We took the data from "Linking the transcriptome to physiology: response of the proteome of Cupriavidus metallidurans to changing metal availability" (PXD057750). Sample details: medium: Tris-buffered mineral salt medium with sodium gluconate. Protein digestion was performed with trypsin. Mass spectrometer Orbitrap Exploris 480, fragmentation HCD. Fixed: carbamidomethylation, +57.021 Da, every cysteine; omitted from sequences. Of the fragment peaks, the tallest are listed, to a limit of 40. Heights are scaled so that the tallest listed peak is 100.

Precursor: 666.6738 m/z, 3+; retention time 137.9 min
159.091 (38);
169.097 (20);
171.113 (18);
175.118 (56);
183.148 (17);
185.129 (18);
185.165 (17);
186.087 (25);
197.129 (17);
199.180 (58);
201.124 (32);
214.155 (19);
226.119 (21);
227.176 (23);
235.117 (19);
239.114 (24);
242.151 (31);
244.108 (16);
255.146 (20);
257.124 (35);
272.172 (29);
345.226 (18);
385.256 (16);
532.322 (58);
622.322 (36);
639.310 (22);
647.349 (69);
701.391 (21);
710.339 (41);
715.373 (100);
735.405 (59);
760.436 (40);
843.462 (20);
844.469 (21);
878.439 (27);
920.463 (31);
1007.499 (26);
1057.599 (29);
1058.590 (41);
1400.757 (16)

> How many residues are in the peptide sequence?
Residues: 17.

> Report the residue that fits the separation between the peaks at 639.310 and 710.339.
Spacing 71.029 -> alanine (A), residue mass 71.037.

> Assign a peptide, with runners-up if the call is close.
FAPHWAPALSCLDFLPR
Match confidence: confident
Next best: n/a

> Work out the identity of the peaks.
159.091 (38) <immonium W>;
169.097 (20) <?>;
171.113 (18) <?>;
175.118 (56) <y1>;
183.148 (17) <?>;
185.129 (18) <?>;
185.165 (17) <?>;
186.087 (25) <?>;
197.129 (17) <?>;
199.180 (58) <?>;
201.124 (32) <?>;
214.155 (19) <?>;
226.119 (21) <?>;
227.176 (23) <?>;
235.117 (19) <?>;
239.114 (24) <?>;
242.151 (31) <?>;
244.108 (16) <?>;
255.146 (20) <y2-NH3>;
257.124 (35) <?>;
272.172 (29) <y2>;
345.226 (18) <?>;
385.256 (16) <y3>;
532.322 (58) <y4>;
622.322 (36) <?>;
639.310 (22) <b5>;
647.349 (69) <y5>;
701.391 (21) <?>;
710.339 (41) <b6>;
715.373 (100) <?>;
735.405 (59) <?>;
760.436 (40) <y6>;
843.462 (20) <?>;
844.469 (21) <?>;
878.439 (27) <b8>;
920.463 (31) <y7>;
1007.499 (26) <y8>;
1057.599 (29) <?>;
1058.590 (41) <?>;
1400.757 (16) <?>